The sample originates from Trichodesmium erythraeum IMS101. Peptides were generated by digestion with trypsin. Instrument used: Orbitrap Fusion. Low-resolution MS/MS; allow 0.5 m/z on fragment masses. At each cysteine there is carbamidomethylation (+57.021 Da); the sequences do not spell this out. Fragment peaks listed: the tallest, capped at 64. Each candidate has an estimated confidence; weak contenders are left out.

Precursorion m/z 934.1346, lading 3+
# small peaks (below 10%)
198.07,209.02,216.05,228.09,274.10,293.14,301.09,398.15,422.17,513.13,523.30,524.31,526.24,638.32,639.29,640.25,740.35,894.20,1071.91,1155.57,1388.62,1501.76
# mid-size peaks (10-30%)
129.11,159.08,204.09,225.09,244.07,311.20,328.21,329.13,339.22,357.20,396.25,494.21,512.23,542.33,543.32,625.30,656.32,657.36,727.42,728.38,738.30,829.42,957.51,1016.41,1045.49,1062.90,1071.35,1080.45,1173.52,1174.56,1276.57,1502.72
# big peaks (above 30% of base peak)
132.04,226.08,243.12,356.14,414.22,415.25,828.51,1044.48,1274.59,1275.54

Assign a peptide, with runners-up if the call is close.
NQINTAQQSWQNLTESETANKPLGK
Estimated confidence: 0.99

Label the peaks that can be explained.
204.09 is y2+ | 414.22 is y4+ | 542.33 is y5+ | 656.32 is y6+ | 727.42 is y7+ | 828.51 is y8+ | 957.51 is y9+ | 1044.48 is y10+ | 1173.52 is y11+ | 1274.59 is y12+ | 1501.76 is y14+ | 1016.41 is y18++ | 1080.45 is y19++ | 243.12 is b2+ | 356.14 is b3+ | 129.11 is y1-H2O+ | 396.25 is y4-H2O+ | 524.31 is y5-H2O+ | 1155.57 is y11-H2O+ | 225.09 is b2-H2O+ | 226.08 is b2-NH3+ | 339.22 is b3-NH3+ | 625.30 is b6-NH3+ | 328.21 is a3+ | 638.32 is y6-H2O+ or y12++ | 159.08 is immonium W | 357.20 is b3+ isotope | 415.25 is y4+ isotope | 829.42 is y8+ isotope | 1045.49 is y10+ isotope | 1275.54 is y12+ isotope